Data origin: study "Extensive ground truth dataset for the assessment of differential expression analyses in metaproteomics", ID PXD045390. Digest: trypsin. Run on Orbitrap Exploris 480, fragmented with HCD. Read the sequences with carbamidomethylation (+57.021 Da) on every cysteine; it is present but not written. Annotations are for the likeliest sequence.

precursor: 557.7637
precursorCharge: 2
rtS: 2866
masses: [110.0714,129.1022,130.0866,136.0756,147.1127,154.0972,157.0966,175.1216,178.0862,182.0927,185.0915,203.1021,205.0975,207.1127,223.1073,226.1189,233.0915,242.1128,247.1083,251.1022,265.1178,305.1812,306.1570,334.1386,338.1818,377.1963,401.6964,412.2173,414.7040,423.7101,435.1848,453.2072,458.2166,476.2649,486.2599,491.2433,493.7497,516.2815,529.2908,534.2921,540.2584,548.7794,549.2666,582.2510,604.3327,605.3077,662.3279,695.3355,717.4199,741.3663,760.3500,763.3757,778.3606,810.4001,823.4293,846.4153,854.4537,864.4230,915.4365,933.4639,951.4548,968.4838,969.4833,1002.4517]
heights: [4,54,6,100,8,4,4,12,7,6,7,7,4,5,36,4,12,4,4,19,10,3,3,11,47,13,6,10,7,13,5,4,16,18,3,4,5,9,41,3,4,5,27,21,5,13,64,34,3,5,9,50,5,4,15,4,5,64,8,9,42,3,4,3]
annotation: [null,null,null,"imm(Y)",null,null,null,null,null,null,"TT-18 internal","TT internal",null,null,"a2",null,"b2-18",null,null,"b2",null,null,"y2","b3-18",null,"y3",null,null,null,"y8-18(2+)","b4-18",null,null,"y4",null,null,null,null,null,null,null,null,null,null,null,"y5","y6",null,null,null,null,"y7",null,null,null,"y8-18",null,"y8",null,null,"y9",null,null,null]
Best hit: YSTTGEVAMR, probability 99%
Precursor error: +0.3 ppm; Explained intensity: 51%; Backbone bonds with an ion: 8 of 9; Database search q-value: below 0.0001